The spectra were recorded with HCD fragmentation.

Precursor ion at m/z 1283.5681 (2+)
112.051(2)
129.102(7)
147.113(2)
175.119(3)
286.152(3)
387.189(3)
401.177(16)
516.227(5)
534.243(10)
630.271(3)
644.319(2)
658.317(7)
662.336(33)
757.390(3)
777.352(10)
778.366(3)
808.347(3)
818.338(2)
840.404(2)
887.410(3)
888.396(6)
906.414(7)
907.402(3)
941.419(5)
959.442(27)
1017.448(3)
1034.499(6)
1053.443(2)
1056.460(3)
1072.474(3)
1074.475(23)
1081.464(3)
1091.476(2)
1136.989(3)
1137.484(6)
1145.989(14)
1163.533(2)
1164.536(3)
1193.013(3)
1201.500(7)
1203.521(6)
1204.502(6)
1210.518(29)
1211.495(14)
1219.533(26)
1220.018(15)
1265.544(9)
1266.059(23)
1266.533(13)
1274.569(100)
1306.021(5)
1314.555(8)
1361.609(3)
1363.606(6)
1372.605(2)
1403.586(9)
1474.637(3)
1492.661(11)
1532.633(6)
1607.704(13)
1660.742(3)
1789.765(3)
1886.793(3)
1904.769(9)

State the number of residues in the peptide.
The peptide has 21 residues.

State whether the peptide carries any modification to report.
No modification to report.

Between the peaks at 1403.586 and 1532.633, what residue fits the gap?
The difference is 129.047, which corresponds to glutamate (E), residue mass 129.043.

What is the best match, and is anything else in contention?
1) ERDKEVSDDEAEEKEDKEEEK, 0.99

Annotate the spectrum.
129.102 = y1-H2O, 147.113 = y1, 286.152 = b2, 387.189 = y3-H2O, 401.177 = b3, 516.227 = y4-H2O, 534.243 = y4, 644.319 = y5-H2O, 658.317 = b5, 662.336 = y5, 757.390 = b6, 777.352 = y6, 888.396 = y7-H2O, 906.414 = y7, 941.419 = b8-H2O, 959.442 = b8, 1034.499 = y8, 1056.460 = b9-H2O, 1072.474 = b18-H2O^2+, 1074.475 = b9, 1081.464 = b18^2+, 1136.989 = b19-H2O^2+, 1137.484 = b19-NH3^2+, 1145.989 = b19^2+, 1163.533 = y9, 1164.536 = y9 isotope, 1201.500 = b20-H2O^2+, 1203.521 = b10, 1210.518 = b20^2+, 1274.569 = b11, 1363.606 = y11, 1403.586 = b12, 1474.637 = y12-H2O, 1492.661 = y12, 1532.633 = b13, 1607.704 = y13, 1660.742 = b14, 1789.765 = b15, 1886.793 = b16-H2O, 1904.769 = b16